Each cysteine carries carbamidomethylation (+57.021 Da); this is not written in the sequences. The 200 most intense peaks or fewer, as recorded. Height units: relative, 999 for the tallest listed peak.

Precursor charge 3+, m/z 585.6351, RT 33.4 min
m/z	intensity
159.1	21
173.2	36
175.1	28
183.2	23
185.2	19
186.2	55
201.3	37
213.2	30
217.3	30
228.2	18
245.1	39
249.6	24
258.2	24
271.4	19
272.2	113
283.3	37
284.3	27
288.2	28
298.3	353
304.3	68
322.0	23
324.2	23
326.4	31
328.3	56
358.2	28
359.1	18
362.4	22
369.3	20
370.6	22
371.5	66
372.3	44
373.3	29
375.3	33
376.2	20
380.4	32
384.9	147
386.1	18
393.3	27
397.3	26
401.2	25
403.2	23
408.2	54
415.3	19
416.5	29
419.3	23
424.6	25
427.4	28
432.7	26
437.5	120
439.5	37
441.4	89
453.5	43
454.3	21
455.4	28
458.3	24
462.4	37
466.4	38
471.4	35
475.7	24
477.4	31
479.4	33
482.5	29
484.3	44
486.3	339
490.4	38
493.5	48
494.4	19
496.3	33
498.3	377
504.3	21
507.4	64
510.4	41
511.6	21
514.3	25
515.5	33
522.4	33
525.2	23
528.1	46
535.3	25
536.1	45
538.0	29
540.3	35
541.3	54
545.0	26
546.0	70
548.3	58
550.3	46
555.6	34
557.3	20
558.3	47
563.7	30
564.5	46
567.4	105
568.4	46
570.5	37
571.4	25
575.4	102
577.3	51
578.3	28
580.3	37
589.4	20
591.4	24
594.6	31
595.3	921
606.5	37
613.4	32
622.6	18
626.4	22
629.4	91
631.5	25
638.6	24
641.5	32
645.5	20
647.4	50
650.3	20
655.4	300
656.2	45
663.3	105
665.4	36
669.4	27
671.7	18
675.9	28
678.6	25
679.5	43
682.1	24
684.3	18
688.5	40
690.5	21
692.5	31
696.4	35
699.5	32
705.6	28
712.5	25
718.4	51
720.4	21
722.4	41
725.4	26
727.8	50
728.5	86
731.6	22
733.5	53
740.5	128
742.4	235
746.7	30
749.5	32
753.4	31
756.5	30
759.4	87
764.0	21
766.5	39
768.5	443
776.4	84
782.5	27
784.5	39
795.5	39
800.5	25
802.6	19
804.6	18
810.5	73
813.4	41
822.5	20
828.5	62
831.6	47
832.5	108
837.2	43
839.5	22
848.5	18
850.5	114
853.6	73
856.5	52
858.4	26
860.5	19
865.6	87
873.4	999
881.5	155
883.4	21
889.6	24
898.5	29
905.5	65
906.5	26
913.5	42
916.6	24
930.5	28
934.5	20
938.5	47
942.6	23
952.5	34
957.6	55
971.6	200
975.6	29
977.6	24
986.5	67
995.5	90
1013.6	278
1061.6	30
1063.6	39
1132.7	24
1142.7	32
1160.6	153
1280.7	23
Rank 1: GKPFYVGTYFPPEPR
Est. probability: 0.99
Lower-ranked matches: n/a
Precursor mass error: +0.4 ppm
Bonds covered: 12 of 14
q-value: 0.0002
Residues the ladder does not order: G1-K2, Y5-V6
Identified fragments: 175.1 [y1] | 272.2 [y2] | 401.2 [y3] | 498.3 [y4] | 595.3 [y5] | 298.3 [y5(2+)] | 742.4 [y6] | 905.5 [y7] | 1063.6 [y9] | 663.3 [y11(2+)] | 186.2 [b2] | 283.3 [b3] | 692.5 [b6] | 749.5 [b7] | 850.5 [b8] | 1013.6 [b9] | 1160.6 [b10] | 629.4 [b11(2+)] | 776.4 [y13-H2O(2+)] | 575.4 [b5-H2O] | 832.5 [b8-H2O] | 995.5 [b9-H2O] | 906.5 [y7 isotope]

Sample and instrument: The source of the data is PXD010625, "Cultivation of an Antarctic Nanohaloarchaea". Digestion of the proteins employed trypsin. Instrument for these spectra: Orbitrap Fusion Lumos. Fragment tolerance: 0.5 m/z.